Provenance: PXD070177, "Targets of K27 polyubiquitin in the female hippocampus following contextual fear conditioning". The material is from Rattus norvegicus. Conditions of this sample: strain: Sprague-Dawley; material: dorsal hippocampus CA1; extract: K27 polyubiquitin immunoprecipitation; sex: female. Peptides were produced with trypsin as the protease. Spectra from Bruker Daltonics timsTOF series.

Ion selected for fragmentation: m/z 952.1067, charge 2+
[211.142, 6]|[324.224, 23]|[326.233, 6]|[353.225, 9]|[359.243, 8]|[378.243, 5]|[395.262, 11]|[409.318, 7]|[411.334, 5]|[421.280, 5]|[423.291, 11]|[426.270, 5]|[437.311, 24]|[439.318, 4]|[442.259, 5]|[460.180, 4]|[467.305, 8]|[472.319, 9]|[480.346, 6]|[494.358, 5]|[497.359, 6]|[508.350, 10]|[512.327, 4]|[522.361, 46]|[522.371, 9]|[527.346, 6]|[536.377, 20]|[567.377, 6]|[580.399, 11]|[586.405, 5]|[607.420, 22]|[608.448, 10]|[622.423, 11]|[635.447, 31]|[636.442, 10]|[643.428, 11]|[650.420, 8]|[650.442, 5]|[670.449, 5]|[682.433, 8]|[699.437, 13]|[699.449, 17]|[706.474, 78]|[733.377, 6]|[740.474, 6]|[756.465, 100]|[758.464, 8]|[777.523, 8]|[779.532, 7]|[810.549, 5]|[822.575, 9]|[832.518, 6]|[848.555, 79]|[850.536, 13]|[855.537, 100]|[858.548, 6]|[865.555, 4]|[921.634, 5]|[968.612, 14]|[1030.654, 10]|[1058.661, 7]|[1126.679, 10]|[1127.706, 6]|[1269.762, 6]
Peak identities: 211.142 PI internal, 324.224 PIL internal, 423.291 VPIL internal, 437.311 PILL internal, 472.319 y4, 522.361 b5, 635.447 b6, 682.433 y7-17, 699.449 y7, 706.474 b7, 756.465 y8, 777.523 b8, 848.555 b9, 855.537 y9, 968.612 y10, 1030.654 b11-18, 1126.679 y12
Rank 1: VVPILLAAASLVGGGLVALR(me) (75%)